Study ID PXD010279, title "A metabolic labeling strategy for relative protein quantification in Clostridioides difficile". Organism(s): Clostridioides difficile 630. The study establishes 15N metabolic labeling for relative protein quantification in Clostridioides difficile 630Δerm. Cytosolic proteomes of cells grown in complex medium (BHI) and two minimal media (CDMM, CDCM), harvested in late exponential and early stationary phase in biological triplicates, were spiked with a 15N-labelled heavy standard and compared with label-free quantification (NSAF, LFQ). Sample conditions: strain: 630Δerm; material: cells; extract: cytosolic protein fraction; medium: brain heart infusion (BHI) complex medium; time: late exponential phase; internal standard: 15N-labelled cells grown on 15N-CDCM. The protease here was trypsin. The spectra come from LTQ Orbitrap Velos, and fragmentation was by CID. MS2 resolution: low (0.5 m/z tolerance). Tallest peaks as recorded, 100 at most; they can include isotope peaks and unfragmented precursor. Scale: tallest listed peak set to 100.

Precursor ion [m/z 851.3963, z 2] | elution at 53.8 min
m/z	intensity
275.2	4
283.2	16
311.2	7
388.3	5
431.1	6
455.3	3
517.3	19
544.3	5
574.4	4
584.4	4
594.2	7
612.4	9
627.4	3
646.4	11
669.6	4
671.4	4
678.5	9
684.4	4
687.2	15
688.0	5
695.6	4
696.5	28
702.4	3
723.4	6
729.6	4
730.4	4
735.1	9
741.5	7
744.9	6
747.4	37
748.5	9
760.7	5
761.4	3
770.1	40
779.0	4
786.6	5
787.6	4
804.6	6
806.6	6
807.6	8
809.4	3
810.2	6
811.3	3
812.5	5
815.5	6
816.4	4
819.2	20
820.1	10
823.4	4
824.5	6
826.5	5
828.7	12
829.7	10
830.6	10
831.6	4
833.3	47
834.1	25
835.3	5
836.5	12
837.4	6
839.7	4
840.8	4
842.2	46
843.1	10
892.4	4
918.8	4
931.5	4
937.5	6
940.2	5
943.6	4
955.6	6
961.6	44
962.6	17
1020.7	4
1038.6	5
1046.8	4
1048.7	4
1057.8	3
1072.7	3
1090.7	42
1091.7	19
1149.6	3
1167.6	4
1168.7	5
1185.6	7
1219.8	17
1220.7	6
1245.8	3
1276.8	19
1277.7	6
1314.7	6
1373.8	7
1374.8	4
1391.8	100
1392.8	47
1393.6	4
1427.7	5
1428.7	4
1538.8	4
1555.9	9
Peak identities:
y2: 275.2
a2: 283.2
b2: 311.2
y3: 388.3
a4: 455.3
y4: 517.3
a5: 584.4
b5-18: 594.2
b5: 612.4
y5: 646.4
y12(2+): 696.5
b6-18: 723.4
y6-17: 730.4
b6: 741.5
y6: 747.4
y6 13C: 748.5
y13(2+): 770.1
b7-18: 836.5
p-18(2+): 842.2
b8-18: 937.5
y8-18: 943.6
b8: 955.6
y8: 961.6
y8 13C: 962.6
y9-18: 1072.7
y9: 1090.7
y9 13C: 1091.7
b10-18: 1167.6
b10: 1185.6
y10: 1219.8
y10 13C: 1220.7
y11: 1276.8
y11 13C: 1277.7
b11: 1314.7
y12-18: 1373.8
y12: 1391.8
y12 13C: 1392.8
b12: 1427.7
b12 13C: 1428.7
b13: 1555.9
Rank 1: YFN(deam)GEELTTEEIQK
Certainty: firm
Error: -0.0 ppm
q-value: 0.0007
Observed mass: 1700.778 Da